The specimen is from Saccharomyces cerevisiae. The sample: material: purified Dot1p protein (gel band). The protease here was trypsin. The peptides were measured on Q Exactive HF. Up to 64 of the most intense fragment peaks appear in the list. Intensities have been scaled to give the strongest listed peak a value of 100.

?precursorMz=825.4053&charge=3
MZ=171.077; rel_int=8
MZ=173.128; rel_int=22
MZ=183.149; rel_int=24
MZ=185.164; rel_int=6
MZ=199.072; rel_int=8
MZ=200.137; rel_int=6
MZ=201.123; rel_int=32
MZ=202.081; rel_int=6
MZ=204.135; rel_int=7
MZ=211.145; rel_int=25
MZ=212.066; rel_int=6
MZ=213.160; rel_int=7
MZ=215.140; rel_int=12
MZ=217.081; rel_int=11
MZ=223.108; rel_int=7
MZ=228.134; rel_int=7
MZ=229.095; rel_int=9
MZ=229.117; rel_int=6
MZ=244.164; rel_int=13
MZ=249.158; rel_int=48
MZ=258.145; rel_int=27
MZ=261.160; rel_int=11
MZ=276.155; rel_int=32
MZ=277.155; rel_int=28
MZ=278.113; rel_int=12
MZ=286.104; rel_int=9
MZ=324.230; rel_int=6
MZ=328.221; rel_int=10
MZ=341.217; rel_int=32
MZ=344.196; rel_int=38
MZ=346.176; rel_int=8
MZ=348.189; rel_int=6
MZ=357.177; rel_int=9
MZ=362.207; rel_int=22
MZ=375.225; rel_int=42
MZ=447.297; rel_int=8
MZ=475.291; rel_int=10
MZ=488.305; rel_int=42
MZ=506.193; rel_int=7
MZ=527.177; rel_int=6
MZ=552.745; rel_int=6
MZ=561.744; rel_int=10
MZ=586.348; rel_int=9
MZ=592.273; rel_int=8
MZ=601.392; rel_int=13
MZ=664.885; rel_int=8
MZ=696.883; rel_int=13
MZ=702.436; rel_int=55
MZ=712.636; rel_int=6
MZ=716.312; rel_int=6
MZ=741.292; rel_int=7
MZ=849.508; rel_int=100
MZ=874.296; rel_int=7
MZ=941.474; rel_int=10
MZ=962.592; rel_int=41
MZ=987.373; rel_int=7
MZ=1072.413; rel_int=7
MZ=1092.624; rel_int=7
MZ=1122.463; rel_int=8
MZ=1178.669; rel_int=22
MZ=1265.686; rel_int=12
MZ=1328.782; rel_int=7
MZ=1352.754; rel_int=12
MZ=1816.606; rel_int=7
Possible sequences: {"ISYNNNSNNTSSSEIFTLLVEK": "99%"}
Mods: none; Formula: C106H168N28O40; Calculated monoisotopic mass: 2473.1973 Da; Error: -1.3 ppm; Bonds covered: 11 of 21; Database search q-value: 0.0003; Organism: Saccharomyces cerevisiae; Stretches of unproven order: I1-S2, Y3-N5, N6-S11, S13-E14, E21-K22
Annotation: 849.508 -> y7, 702.436 -> y6, 375.225 -> y3, 488.305 -> y4, 962.592 -> y8, 344.196 -> internal IFT-H2O, 201.123 -> b2, 276.155 -> y2, 258.145 -> y2-H2O, 1178.669 -> y10, 173.128 -> a2, 362.207 -> internal IFT, 601.392 -> y5, 278.113 -> internal YN, 1265.686 -> y11, 215.140 -> internal TL, 261.160 -> internal IF, 217.081 -> internal SE, 475.291 -> internal IFTL, 328.221 -> internal TLL, 229.095 -> internal NN, 346.176 -> b3-H2O, 592.273 -> b5, 199.072 -> internal SE-H2O, 213.160 -> internal LV, 229.117 -> internal VE, 202.081 -> internal NS, 185.164 -> internal LV-CO